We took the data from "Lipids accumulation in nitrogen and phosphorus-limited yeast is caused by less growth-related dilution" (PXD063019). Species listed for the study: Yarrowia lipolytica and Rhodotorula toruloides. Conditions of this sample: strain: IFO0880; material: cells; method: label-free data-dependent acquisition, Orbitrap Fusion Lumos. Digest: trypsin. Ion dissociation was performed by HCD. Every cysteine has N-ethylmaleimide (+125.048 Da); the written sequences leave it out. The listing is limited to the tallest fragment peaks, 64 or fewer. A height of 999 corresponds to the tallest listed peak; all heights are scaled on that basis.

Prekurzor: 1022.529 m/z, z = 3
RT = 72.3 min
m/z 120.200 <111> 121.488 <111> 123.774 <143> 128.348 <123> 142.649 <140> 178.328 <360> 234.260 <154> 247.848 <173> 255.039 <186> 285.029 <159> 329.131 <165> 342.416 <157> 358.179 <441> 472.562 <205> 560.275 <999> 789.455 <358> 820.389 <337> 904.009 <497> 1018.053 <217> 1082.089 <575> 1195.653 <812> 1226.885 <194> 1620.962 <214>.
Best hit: ASSSDDLGGIQEVAASPSPLVLQSGRPDIAK [60%]
Peak labels:
y15^2 789.46
y18^2 904.01
y20^2 1018.05
y21^2 1082.09
y24^2 1195.65